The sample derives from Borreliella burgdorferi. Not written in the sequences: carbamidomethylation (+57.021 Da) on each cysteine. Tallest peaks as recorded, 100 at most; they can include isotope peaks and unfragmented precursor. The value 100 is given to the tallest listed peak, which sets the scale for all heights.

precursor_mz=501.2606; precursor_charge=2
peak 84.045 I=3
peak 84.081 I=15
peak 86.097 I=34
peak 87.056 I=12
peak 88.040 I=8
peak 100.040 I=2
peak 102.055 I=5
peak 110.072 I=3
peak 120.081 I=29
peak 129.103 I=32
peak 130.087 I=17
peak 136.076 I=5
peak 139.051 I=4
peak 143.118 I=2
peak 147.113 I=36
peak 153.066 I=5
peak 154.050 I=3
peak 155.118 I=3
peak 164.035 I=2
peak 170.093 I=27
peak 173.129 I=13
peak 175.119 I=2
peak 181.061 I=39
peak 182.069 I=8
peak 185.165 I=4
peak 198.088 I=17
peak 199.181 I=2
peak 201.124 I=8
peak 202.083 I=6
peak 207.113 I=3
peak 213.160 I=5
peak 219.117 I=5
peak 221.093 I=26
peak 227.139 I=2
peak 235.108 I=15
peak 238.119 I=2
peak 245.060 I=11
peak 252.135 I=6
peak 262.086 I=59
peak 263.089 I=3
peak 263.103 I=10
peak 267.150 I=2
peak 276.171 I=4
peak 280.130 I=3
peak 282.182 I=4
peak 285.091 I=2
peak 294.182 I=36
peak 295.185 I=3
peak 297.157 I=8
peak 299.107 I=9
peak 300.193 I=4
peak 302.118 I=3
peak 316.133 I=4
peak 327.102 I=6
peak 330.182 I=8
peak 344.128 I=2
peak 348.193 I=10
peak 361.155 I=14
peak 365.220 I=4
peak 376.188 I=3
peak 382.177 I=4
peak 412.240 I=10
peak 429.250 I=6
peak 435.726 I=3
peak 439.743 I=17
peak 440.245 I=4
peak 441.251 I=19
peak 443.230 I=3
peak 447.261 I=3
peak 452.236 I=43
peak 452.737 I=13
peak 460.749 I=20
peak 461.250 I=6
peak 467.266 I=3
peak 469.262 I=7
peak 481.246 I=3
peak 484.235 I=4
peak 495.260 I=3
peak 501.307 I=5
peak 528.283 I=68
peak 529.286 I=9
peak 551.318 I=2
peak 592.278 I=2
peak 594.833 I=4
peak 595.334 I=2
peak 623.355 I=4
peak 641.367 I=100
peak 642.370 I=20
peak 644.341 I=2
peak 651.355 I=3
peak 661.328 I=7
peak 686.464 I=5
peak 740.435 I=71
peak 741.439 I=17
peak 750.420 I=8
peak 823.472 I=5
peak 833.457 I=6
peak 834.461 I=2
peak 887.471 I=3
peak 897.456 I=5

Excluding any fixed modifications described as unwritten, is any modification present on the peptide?
Yes, it bears oxidation on M2.

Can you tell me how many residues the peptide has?
The peptide has 8 residues.

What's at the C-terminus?
Lysine (K)

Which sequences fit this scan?
#1 NM[+15.9949]VISFFK (very high, 99%)

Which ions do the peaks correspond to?
| m/z | ion |
|---|---|
| 641.367 | y(5) |
| 740.435 | y(6) |
| 528.283 | y(4) |
| 262.086 | b(2) |
| 294.182 | y(2) |
| 147.113 | y(1) |
| 86.097 | immonium L/I |
| 129.103 | y(1)-H2O |
| 120.081 | immonium F |
| 642.370 | y(5) isotope |
| 441.251 | y(3) |
| 130.087 | y(1)-NH3 |
| 741.439 | y(6) isotope |
| 198.088 | b(2)-CH4SO |
| 84.081 | immonium K-NH3 |
| 235.108 | internal-SF |
| 361.155 | b(3) |
| 173.129 | internal-IS-CO |
| 87.056 | a(1) |
| 245.060 | b(2)-NH3 |
| 348.193 | internal-ISF |
| 529.286 | y(4) isotope |
| 297.157 | b(3)-CH4SO |
| 330.182 | internal-ISF-H2O |
| 201.124 | internal-IS |
| 469.262 | p-CH4SO++ |
| 213.160 | internal-VI |
| 823.472 | y(7)-CH4SO |
| 276.171 | y(2)-H2O |
| 300.193 | internal-VIS |
| 185.165 | internal-VI-CO |
| 282.182 | internal-VIS-H2O |
| 382.177 | internal-SFF |
| 623.355 | y(5)-H2O |
| 887.471 | y(7) |
| 447.261 | internal-VISF |
| 207.113 | internal-SF-CO |
| 263.089 | b(2) isotope |
| 295.185 | y(2) isotope |
| 435.726 | y(7)-NH3++ |
| 495.260 | internal-ISFF |
| 644.341 | b(6)-CH4SO |
| 344.128 | b(3)-NH3 |

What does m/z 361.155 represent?
m/z 361.155 represents b(3), namely the first 3 residues (NMV), charge 1+.